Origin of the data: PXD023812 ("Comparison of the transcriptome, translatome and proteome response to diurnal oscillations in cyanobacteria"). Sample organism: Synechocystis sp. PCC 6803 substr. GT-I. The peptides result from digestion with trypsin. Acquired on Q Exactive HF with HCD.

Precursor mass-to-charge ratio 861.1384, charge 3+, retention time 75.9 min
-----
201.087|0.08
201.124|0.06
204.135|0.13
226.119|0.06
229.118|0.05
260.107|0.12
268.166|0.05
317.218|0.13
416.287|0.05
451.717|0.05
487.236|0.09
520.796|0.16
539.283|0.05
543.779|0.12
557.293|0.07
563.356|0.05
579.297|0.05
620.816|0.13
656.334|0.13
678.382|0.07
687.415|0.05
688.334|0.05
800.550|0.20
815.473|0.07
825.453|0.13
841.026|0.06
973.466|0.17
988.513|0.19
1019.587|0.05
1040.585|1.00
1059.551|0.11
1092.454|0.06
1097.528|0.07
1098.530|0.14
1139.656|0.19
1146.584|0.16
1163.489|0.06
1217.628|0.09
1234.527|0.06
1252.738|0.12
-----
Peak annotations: 687.42 is y7, 815.47 is y8, 1040.59 is y10, 520.80 is y10++, 1139.66 is y11, 1252.74 is y12, 260.11 is b2, 973.47 is b9
First choice: MQLEDTIAAIATAIVPQQGSIGVVR
Posterior probability: 90%
Modifications: none
Formula: C112H193N31O36S
Precursor mass error: -0.4 ppm
Share of listed intensity explained: 40%
From protein: tRNA modification GTPase MnmE (mnmE, P73839)